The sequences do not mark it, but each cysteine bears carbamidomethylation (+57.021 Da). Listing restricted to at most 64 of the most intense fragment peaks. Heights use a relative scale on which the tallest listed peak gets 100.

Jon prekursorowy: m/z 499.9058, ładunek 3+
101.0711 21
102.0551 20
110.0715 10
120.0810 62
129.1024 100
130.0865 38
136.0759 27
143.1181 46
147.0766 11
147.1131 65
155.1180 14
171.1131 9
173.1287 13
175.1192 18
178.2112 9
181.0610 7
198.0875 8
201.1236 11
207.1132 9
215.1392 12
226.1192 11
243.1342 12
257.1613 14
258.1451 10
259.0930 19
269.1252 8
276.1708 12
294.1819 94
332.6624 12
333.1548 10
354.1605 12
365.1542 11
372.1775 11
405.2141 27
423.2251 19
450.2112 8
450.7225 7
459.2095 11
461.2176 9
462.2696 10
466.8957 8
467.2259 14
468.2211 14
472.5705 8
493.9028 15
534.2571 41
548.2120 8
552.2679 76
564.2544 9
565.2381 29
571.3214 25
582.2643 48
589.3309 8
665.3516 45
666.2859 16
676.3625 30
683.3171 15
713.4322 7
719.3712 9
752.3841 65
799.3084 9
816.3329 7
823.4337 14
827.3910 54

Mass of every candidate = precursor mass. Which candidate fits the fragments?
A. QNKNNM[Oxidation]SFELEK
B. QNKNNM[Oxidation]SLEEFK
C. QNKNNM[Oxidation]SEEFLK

B, peptide QNKNNM[Oxidation]SLEEFK.

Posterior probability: 99%
Fragment annotation:
m/z 101.0711: a1
m/z 102.0551: E immonium
m/z 120.0810: F immonium
m/z 129.1024: y1-H2O
m/z 130.0865: y1-NH3
m/z 147.1131: y1
m/z 173.1287: int. SL-CO
m/z 201.1236: int. SL
m/z 215.1392: int. LE-CO
m/z 243.1342: int. LE
m/z 259.0930: int. EE
m/z 276.1708: y2-H2O
m/z 294.1819: y2
m/z 365.1542: b6-NH3²⁺
m/z 372.1775: int. LEE
m/z 405.2141: y3-H2O
m/z 423.2251: y3
m/z 450.2112: y7²⁺
m/z 459.2095: int. SLEE
m/z 468.2211: b4-NH3
m/z 493.9028: prec-H2O³⁺
m/z 534.2571: y4-H2O
m/z 552.2679: y4
m/z 564.2544: y9²⁺
m/z 582.2643: b5-NH3
m/z 665.3516: y5
m/z 752.3841: y6
m/z 816.3329: b7-NH3